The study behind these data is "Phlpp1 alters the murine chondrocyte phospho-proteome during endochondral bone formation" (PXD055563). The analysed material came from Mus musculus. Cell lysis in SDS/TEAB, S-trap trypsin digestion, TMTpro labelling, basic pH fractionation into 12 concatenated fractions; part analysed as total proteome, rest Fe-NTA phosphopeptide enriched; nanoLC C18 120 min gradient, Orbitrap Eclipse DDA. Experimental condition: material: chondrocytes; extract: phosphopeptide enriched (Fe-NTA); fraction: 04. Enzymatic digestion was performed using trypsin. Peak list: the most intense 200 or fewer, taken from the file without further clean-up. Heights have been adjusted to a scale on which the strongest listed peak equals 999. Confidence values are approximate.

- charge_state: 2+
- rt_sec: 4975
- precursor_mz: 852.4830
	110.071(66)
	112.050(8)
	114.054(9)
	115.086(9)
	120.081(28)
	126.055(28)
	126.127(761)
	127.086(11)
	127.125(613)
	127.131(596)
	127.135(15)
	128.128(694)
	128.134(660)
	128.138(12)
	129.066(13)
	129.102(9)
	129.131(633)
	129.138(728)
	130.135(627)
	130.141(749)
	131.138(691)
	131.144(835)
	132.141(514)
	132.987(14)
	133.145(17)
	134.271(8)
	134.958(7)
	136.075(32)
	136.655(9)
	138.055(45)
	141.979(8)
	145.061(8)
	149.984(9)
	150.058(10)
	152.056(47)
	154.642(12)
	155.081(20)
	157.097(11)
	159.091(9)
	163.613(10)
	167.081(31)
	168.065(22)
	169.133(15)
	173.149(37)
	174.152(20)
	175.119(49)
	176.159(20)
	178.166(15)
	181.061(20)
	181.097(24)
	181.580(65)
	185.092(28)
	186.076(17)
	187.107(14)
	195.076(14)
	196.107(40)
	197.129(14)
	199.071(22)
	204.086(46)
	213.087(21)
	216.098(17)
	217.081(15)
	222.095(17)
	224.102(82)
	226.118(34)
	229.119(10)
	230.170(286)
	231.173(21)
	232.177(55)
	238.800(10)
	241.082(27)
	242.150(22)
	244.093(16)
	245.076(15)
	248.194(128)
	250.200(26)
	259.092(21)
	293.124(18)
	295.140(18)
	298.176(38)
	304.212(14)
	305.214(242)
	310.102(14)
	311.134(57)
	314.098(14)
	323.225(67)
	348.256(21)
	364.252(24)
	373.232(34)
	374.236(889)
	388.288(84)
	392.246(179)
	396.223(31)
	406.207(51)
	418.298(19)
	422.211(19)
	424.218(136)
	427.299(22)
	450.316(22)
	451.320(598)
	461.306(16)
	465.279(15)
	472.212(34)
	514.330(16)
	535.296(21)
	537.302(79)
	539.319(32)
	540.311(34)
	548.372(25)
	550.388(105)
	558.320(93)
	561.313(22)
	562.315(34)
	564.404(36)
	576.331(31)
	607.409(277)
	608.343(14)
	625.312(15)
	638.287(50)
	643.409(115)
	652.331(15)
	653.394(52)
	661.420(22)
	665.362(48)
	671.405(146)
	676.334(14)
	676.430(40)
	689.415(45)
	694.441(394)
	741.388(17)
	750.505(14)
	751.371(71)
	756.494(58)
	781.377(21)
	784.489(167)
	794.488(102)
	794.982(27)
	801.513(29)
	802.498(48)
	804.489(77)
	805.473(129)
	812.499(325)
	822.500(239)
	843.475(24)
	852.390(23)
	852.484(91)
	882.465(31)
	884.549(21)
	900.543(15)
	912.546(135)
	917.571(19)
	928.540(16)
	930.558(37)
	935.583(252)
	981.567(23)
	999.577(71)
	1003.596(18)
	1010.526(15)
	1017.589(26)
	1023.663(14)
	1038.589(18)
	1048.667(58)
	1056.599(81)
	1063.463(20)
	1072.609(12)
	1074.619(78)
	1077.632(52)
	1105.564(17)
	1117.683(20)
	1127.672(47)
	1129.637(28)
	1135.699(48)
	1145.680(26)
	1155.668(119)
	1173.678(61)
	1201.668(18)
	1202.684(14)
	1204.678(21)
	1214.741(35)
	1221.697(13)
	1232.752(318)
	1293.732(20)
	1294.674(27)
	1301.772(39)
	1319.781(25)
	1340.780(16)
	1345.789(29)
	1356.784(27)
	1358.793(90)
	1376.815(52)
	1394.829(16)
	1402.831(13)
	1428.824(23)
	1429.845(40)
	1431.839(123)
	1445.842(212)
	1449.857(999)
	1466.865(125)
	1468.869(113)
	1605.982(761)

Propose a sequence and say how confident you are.
(tmtpro)-S(ph)PSLLQSGVK(tmtpro)
Reliability: firm
Alternatives: none close

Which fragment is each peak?
131.14,reporter
126.13,reporter
130.14,reporter
129.14,reporter
128.13,reporter
131.14,reporter
128.13,reporter
129.13,reporter
130.14,reporter
127.13,reporter
451.32,y_1
127.13,reporter
132.14,reporter
694.44,y_4
1232.75,y_9
607.41,y_3
935.58,y_6
305.21,tag ion
822.50,y_5
784.49,b_5-H3PO4
671.41,b_4-H3PO4
912.55,b_6-H3PO4
805.47,y_5-NH3
1155.67,b_9-H3PO4
550.39,y_2
558.32,b_3-H3PO4
852.48,parent^2+
1056.60,b_8-H3PO4
804.49,y_5-H2O
999.58,b_7-H3PO4
751.37,b_4-H2O
1048.67,y_7
638.29,b_3-H2O
1135.70,y_8
676.43,y_4-H2O
298.18,internal PSL
1214.74,y_9-H2O
472.21,b_1
539.32,internal PSLLQ
882.47,b_5
843.48,parent-H2O^2+
1117.68,y_8-H2O
917.57,y_6-H2O
133.15,reporter
127.14,reporter
1010.53,b_6
128.14,reporter